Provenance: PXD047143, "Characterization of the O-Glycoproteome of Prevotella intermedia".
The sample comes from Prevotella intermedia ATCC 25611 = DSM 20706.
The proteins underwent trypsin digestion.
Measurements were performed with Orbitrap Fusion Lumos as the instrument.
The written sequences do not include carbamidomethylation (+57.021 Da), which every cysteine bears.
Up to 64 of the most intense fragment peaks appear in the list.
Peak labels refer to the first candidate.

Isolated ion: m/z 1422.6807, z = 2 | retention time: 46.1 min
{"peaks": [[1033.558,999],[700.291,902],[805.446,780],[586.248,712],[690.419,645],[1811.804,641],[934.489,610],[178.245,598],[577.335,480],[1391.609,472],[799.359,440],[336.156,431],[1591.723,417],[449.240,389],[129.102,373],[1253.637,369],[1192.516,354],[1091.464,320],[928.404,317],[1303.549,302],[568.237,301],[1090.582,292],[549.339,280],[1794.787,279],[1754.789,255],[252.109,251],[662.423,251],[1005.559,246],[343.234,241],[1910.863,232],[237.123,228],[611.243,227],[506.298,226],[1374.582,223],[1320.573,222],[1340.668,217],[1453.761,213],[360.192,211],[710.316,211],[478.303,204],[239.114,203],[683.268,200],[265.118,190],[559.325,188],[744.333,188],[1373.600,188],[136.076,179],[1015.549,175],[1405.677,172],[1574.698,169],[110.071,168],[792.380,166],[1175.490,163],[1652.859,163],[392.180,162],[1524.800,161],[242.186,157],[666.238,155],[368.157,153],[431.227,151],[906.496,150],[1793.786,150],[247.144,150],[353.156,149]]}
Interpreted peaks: 110.07 imm(H), 136.08 imm(Y), 237.12 int(TY-28), 239.11 int(HT), 242.19 b2, 252.11 int(NH), 265.12 int(TY), 336.16 int(TYA), 343.23 b3, 353.16 int(NHT), 368.16 int(HTE), 392.18 int(YEV), 449.24 int(LTYA), 478.30 a4, 506.30 b4, 549.34 a5, 559.33 b5-18, 568.24 y5-18, 577.34 b5, 586.25 y5, 662.42 a6, 683.27 y6-17, 690.42 b6, 700.29 y6, 744.33 y13-17(2+), 799.36 y7, 805.45 b7, 906.50 a8, 928.40 y8, 934.49 b8, 1005.56 a9, 1015.55 b9-18, 1033.56 b9, 1090.58 b10, 1091.46 y9, 1175.49 y10-17, 1192.52 y10, 1253.64 b11, 1303.55 y11-17, 1320.57 y11, 1340.67 b12, 1373.60 y12-18, 1374.58 y12-17, 1391.61 y12, 1453.76 b13, 1524.80 b14, 1574.70 y14-17, 1591.72 y14, 1652.86 b15, 1754.79 y15, 1793.79 y16-18, 1794.79 y16-17, 1811.80 y16, 1910.86 y17
Sequences that fit:
#1 KLTYALDEVGYSIAQTYEVNHTEEA - very high
Mods: none
Mass error: -1.2 ppm
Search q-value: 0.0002
Observed mass: 2843.347 Da
Termini: one end was not made by the enzyme
Residues whose order the peaks leave open: K1-L2, H21-A25